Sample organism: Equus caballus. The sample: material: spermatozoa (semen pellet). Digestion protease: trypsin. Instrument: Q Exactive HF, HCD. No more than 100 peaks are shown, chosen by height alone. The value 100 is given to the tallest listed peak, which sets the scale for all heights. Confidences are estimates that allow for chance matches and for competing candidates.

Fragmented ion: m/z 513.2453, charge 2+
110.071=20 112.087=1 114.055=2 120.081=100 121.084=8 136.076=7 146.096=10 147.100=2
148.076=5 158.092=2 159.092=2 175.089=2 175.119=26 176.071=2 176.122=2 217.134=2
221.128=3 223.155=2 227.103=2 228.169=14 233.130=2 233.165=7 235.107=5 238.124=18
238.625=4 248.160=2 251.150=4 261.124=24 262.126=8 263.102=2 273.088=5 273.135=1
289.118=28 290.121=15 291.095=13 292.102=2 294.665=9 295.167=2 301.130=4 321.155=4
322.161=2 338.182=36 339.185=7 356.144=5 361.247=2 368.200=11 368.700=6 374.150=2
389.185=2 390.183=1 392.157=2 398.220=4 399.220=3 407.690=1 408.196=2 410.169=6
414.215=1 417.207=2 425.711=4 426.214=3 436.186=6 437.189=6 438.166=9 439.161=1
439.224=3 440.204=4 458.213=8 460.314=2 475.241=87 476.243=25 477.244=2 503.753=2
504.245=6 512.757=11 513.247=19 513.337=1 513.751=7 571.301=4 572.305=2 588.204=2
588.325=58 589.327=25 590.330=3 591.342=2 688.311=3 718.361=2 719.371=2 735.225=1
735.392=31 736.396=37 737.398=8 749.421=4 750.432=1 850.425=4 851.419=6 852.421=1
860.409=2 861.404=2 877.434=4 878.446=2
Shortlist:
1) (fo)-FDFLHYR (confidence 0.90)
Explained intensity: 68%
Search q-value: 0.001
From protein: Kazal-like domain-containing protein (A0A3Q2LLY5)
Position in protein: 81-87
Residues whose order the peaks leave open: none
Assignments: {"110.071": "immonium H", "112.087": "immonium R-NH3", "120.081": "immonium F", "121.084": "immonium F iso1", "136.076": "immonium Y", "148.076": "a1", "158.092": "y1-NH3", "175.119": "y1", "176.071": "b1", "176.122": "y1 iso1", "223.155": "int LH-CO", "251.150": "int LH", "263.102": "a2", "273.088": "b2-H2O", "273.135": "int HY-CO", "291.095": "b2", "294.665": "y4++", "295.167": "y4++ iso1", "301.130": "int HY", "321.155": "y2-NH3", "322.161": "y2-NH3 iso1", "338.182": "y2", "339.185": "y2 iso1", "368.200": "y5++", "368.700": "y5++ iso1", "398.220": "int FLH", "399.220": "int FLH iso1", "410.169": "a3", "414.215": "int LHY", "425.711": "y6++", "426.214": "y6++ iso1", "438.166": "b3", "458.213": "y3-NH3", "475.241": "y3", "476.243": "y3 iso1", "477.244": "y3 iso2", "504.245": "prec-H2O++", "513.247": "prec++", "513.751": "prec++ iso1", "571.301": "y4-NH3", "572.305": "y4-NH3 iso1", "588.325": "y4", "589.327": "y4 iso1", "590.330": "y4 iso2", "688.311": "b5", "718.361": "y5-NH3", "735.392": "y5", "850.425": "y6"}